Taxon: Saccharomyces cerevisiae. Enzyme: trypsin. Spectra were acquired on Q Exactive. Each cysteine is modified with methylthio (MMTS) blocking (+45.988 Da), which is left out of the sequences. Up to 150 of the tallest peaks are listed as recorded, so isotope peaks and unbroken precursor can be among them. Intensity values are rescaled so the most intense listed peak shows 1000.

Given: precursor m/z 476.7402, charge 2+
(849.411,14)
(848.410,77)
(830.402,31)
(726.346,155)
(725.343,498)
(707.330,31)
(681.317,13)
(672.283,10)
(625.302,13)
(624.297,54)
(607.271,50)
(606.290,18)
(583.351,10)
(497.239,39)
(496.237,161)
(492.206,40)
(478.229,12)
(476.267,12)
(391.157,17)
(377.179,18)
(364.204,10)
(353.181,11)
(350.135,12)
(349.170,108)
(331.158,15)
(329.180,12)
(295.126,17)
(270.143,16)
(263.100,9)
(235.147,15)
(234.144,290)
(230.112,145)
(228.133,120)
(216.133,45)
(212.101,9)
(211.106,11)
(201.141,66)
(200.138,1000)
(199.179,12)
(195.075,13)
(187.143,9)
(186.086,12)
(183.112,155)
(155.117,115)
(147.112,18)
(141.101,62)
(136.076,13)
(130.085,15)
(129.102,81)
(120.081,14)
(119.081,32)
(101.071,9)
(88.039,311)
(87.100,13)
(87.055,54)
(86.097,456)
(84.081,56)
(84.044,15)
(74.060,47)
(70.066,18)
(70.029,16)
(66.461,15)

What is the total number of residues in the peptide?
Residue count: 8.

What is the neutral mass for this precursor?
951.466 Da = 2 × (m/z − 1.00728).

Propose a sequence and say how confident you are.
{"NITQFDSK": 0.99}

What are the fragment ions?
200.138 = a2 | 725.343 = y6 | 86.097 = imm. L/I | 88.039 = imm. D | 234.144 = y2 | 496.237 = y4 | 726.346 = y6 isotope | 230.112 = TQ internal | 228.133 = b2 | 349.170 = y3 | 129.102 = y1-H2O | 201.141 = a2 isotope | 84.081 = imm. K-NH3 | 624.297 = y5 | 87.055 = a1 | 607.271 = y5-NH3 | 74.060 = imm. T | 216.133 = y2-H2O | 492.206 = TQFD internal | 497.239 = y4 isotope | 707.330 = y6-H2O | 377.179 = TQF internal | 147.112 = y1 | 606.290 = y5-H2O | 391.157 = QFD internal | 84.044 = imm. Q-NH3 | 235.147 = y2 isotope | 130.085 = y1-NH3 | 331.158 = y3-H2O | 120.081 = imm. F | 625.302 = y5 isotope | 87.100 = imm. L/I isotope | 329.180 = b3 | 350.135 = FDS internal | 478.229 = y4-H2O | 211.106 = b2-NH3 | 212.101 = TQ-H2O internal | 101.071 = imm. Q | 263.100 = FD internal

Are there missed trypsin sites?
Count: 0.

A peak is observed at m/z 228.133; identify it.
Assignment for m/z 228.133: b2, i.e. the first 2 residues (NI), charge 1+.

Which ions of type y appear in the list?
y1, y2, y3, y4, y5 and y6.